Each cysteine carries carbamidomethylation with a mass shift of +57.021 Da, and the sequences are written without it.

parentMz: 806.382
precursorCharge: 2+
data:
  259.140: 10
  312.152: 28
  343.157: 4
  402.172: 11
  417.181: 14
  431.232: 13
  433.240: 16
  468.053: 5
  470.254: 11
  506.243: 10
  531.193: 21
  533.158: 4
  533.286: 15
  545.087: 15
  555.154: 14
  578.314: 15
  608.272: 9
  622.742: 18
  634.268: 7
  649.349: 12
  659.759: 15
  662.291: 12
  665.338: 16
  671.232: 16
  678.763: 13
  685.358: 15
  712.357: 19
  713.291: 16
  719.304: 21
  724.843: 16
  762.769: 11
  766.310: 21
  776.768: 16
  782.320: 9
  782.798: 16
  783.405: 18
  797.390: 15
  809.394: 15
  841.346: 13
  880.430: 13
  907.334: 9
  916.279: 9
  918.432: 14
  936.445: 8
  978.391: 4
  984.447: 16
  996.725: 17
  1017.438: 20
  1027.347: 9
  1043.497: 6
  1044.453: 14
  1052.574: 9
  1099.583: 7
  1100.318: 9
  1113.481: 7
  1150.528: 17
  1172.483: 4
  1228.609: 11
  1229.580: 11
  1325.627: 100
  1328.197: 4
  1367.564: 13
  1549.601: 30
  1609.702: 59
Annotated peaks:
y3 431.232
y4 578.314
y5 665.338
prec-H2O²⁺ 797.390
y7 880.430
b11-NH3 1017.438
y8 1043.497
y11 1325.627
Match: AAGSPGQYSQSFHFK, 0.90
Chemical formula: C73H102N20O22
Bonds covered: 6 of 14
Species: Mus musculus
Stretches of unproven order: A1-S4, P5-Q7, S9-Q10, H13-K15

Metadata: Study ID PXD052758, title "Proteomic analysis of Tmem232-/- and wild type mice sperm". The biological source of the sample is Mus musculus. Conditions of this sample: material: sperm from caudal epididymis; time: 8 weeks old; multiplexed genotypes: Tmem232 knockout and wild type. Digestion: trypsin. The measurements were made on timsTOF Pro. Charge deconvolution was applied to those fragments whose charge was readable.